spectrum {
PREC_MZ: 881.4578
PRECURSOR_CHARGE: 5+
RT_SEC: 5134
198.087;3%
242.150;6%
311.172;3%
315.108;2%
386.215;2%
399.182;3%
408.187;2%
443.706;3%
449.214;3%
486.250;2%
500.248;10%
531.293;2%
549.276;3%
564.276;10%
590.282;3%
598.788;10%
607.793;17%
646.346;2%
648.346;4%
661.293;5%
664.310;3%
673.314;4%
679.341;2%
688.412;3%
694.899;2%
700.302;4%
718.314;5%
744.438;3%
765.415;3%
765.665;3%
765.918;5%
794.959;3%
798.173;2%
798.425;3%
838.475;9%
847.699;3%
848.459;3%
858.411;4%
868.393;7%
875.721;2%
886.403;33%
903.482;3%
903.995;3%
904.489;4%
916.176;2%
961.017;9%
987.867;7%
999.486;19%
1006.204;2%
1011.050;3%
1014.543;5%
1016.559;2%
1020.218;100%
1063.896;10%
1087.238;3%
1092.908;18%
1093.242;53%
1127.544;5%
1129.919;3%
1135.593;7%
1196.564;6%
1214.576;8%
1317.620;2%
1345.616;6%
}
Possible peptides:
1. EYRPDGPALQSMPSEQIRSQLVNMSTVLTRAVSIVYPNR 99%
Modifications: none
Chemical formula: C190H312N56O60S2
Mass error: +0.0 ppm
From protein: Eukaryotic translation initiation factor 3 subunit A (eIF3a, Q9VN25)
Residues: 506-544
Precursor neutral mass: 4402.253 Da
Order taken from the database: E1-R3, P4-D5, S14-V22, L28-V32, S33-I34, P37-R39
Peak labels: {"242.15": "int LQ", "386.22": "y3", "399.18": "b7-H2O^2", "408.19": "b7^2", "443.71": "b8^2", "449.21": "b3", "500.25": "b9^2", "549.28": "y4", "564.28": "b10^2", "598.79": "b11-H2O^2", "607.79": "b11^2", "648.35": "y5", "661.29": "b5", "664.31": "b12-H2O^2", "673.31": "b12^2", "694.90": "y12^2", "700.30": "b6-H2O", "718.31": "b6", "744.44": "y13^2", "794.96": "y14^2", "838.48": "y15^2", "848.46": "y7", "858.41": "a8", "868.39": "b8-H2O", "886.40": "b8", "904.00": "y16^2", "904.49": "y16^2 isotope", "961.02": "y17^2", "987.87": "y26^3", "999.49": "b9", "1020.22": "y27^3", "1063.90": "y28^3", "1092.91": "y29^3", "1093.24": "y29^3 isotope", "1127.54": "b10", "1135.59": "y30^3", "1196.56": "b11-H2O", "1214.58": "b11", "1317.62": "a12", "1345.62": "b12"}

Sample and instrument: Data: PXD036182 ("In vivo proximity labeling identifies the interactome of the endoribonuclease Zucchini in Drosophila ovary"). The sample was obtained from Drosophila melanogaster. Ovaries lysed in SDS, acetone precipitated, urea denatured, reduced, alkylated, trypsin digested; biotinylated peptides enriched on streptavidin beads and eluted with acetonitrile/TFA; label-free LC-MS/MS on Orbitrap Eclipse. Recorded for this sample: material: ovary; extract: streptavidin-enriched biotinylated peptides. Proteins were digested with trypsin. For these measurements the instrument was Orbitrap Eclipse and fragmentation was done by HCD.